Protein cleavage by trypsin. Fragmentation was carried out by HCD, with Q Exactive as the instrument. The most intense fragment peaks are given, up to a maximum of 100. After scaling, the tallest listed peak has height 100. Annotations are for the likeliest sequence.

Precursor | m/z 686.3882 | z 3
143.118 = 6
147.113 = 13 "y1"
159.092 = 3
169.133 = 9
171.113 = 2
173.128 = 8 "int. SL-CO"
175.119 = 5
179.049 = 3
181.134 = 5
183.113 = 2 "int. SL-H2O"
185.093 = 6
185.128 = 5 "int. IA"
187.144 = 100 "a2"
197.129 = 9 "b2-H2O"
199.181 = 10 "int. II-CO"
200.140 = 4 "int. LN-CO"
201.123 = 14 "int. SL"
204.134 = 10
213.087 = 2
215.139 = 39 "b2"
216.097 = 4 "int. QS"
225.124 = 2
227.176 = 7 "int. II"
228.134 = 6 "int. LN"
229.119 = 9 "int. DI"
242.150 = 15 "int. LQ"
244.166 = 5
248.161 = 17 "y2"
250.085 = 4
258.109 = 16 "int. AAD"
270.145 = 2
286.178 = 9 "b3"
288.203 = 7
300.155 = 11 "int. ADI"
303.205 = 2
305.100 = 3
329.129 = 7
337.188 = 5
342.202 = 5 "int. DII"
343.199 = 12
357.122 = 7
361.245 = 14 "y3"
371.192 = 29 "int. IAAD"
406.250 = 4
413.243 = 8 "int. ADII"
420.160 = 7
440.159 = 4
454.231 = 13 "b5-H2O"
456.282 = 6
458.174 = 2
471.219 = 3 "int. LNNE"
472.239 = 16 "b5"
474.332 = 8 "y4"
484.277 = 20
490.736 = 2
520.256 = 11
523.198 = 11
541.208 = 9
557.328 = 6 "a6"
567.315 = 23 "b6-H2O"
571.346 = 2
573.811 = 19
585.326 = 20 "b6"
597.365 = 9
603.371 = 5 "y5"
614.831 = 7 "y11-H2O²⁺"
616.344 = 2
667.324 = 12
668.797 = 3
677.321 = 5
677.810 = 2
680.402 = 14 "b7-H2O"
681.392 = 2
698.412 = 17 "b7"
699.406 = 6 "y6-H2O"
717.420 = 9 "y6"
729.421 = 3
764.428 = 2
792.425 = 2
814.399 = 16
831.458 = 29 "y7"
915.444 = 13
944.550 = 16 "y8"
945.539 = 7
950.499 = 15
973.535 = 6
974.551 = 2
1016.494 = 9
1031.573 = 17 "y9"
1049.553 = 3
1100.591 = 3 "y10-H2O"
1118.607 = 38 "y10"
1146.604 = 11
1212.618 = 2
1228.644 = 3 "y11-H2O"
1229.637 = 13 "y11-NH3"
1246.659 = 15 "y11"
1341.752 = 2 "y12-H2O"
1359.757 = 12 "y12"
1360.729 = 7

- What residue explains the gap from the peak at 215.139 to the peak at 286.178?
  The residue mass of alanine (A) is 71.037, which matches the gap of 71.039.

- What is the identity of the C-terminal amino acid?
  Lysine, symbol K.

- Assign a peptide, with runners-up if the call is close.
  {"TIAADIILQSSLNNELLTK": 0.99}

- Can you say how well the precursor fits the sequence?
  Taking 686.3878 as the calculated m/z, the error equals +0.6 ppm.